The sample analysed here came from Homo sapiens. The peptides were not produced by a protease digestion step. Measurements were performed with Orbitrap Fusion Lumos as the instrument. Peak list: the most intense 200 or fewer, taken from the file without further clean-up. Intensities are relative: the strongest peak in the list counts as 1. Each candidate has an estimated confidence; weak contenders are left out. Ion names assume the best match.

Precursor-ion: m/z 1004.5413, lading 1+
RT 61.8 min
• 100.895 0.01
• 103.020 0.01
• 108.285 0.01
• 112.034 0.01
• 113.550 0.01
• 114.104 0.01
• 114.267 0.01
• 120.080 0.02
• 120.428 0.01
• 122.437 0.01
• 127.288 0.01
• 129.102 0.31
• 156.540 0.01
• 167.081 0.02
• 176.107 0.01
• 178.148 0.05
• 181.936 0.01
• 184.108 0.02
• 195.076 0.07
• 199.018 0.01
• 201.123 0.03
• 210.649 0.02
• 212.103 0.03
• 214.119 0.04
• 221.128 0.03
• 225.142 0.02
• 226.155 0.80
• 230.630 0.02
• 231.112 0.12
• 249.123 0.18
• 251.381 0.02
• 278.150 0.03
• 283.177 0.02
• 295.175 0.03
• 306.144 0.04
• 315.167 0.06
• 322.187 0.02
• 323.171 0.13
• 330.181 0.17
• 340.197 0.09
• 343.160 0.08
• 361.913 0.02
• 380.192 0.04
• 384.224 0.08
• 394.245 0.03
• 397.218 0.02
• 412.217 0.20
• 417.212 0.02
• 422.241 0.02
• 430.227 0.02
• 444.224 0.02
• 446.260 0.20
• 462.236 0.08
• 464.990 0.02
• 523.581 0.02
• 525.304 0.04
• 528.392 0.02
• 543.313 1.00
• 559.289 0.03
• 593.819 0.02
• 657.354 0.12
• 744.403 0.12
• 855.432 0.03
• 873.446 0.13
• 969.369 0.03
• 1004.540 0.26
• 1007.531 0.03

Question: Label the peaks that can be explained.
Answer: 446.260 (y4); 543.313 (y5); 657.354 (y6); 249.123 (b2); 462.236 (b4); 559.289 (b5); 744.403 (b7); 873.446 (b8); 525.304 (y5-H2O); 444.224 (b4-H2O); 855.432 (b8-H2O); 221.128 (a2); 1004.540 (precursor); 184.108 (int(NP-CO)); 201.123 (int(TV)); 212.103 (int(NP)); 214.119 (int(VN)); 226.155 (int(PK)); 283.177 (int(PKG)); 315.167 (int(TVN)); 340.197 (int(NPK)); 397.218 (int(NPKG)); 412.217 (int(TVNP)); 120.080 (imm(F))

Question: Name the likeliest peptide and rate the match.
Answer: FTVNPKGEL (confident, 99%)